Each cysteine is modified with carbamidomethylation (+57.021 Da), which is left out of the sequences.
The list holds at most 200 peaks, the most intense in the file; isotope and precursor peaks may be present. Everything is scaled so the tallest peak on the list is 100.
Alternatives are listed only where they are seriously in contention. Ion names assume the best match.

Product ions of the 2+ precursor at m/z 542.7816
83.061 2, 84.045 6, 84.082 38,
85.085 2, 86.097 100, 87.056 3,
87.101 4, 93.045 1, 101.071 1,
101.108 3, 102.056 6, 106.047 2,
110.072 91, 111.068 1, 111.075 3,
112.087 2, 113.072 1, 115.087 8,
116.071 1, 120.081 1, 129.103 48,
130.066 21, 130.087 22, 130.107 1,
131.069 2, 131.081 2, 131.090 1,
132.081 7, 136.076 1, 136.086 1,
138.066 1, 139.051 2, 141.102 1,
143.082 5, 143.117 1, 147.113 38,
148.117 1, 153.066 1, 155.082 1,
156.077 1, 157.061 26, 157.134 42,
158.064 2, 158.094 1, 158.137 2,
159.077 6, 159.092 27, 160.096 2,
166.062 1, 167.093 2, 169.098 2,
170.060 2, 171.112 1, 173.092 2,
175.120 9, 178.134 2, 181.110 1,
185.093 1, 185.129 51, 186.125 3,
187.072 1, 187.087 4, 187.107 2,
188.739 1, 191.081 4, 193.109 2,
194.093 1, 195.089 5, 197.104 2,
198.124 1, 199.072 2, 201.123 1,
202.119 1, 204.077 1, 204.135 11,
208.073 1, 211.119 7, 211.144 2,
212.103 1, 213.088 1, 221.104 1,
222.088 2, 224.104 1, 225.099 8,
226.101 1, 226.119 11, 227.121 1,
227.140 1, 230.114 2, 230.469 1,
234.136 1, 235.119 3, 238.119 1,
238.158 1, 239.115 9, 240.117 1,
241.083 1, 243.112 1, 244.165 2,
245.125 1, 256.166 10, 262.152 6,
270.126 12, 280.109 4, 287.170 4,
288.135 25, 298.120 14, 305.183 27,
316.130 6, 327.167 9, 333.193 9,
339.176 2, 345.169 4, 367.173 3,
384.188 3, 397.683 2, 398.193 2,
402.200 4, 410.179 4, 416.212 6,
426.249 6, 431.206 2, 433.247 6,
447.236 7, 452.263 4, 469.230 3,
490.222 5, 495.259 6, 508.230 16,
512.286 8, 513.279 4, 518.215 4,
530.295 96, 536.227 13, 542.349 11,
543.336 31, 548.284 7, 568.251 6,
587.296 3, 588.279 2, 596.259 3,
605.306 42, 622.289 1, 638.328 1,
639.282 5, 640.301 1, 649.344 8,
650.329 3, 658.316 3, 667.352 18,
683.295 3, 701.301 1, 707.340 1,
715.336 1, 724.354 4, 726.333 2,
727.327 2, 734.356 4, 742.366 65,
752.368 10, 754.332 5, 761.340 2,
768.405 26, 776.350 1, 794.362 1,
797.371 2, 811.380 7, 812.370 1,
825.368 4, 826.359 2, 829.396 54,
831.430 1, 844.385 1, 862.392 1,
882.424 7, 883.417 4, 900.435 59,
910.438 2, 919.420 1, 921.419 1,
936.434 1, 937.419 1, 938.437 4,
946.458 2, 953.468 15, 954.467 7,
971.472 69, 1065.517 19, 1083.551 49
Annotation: 147.11 (y1+), 333.19 (y2+), 447.24 (y3+), 548.28 (y4+), 605.31 (y5+), 742.37 (y6+), 829.40 (y7+), 900.44 (y8+), 971.47 (y9+), 185.13 (b2+), 256.17 (b3+), 638.33 (b7+), 752.37 (b8+), 129.10 (y1-H2O+), 130.09 (y1-NH3+), 587.30 (y5-H2O+), 588.28 (y5-NH3+), 724.35 (y6-H2O+), 811.38 (y7-H2O+), 812.37 (y7-NH3+), 882.42 (y8-H2O+), 953.47 (y9-H2O+), 238.16 (b3-H2O+), 734.36 (b8-H2O+), 921.42 (b9-NH3+), 157.13 (a2+), 115.09 (int(AA-CO)), 131.08 (int(AS-CO)), 143.08 (int(AA)), 159.08 (int(AS)), 167.09 (int(HG-CO)), 195.09 (int(HG)), 197.10 (int(SH-CO)), 212.10 (int(AAS-H2O)), 225.10 (int(SH)), 230.11 (int(AAS)), 367.17 (int(AASH)), 410.18 (int(HGTN)), 84.08 (imm. K-NH3), 86.10 (imm. L/I), 87.06 (imm. N), 101.11 (imm. K), 110.07 (imm. H), 159.09 (imm. W), 85.09 (imm. K-NH3 iso1), 87.10 (imm. L/I iso1), 111.08 (imm. H iso1), 130.11 (y1-H2O+ iso1), 148.12 (y1+ iso1), 158.14 (a2+ iso1), 160.10 (imm. W iso1), 226.10 (int(SH) iso1), 954.47 (y9-H2O+ iso1)
Possible peptides:
* IAASHGTNWK | 99%
Elemental formula: C48H73N15O14
Theoretical neutral mass: 1083.5461 Da
Precursor error: +2.3 ppm
Explained intensity: 56%
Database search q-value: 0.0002
Species: Streptomyces rimosus
Residues whose order the peaks leave open: none

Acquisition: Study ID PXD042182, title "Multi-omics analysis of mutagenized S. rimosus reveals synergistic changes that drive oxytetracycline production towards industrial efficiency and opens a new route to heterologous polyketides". The sample was obtained from Streptomyces rimosus subsp. rimosus. Experimental condition: material: cells. Digestion of the proteins employed trypsin. Which instrument? Q Exactive HF. Fragment m/z values are singly charged equivalents where a charge could be assigned, and as recorded otherwise.